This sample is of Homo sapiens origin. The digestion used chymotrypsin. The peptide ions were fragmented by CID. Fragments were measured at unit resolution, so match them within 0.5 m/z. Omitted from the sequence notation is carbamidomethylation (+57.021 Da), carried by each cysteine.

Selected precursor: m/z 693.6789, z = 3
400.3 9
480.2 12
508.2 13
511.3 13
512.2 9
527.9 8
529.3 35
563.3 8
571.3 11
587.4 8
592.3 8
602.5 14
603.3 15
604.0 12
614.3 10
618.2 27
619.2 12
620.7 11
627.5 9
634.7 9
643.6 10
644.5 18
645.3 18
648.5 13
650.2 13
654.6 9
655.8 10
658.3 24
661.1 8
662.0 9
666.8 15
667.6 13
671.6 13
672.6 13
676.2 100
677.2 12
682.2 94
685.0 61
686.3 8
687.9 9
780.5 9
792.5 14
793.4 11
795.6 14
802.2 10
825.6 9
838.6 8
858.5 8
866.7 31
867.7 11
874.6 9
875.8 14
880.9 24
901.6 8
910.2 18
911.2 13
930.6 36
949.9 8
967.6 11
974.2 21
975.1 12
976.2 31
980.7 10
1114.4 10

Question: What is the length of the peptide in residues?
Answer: Length: 19 residues.

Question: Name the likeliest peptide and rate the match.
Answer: KEGDTMMGQQVAKVVESKN - 0.99

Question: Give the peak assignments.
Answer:
  603.3 b11²⁺
  687.9 precursor-H2O³⁺
  802.2 b15²⁺
  825.6 y15²⁺
  866.7 b16²⁺
  874.6 y8
  910.2 b17²⁺
  974.2 b18²⁺
  976.2 y18²⁺

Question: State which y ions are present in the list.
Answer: y8, y15 and y18.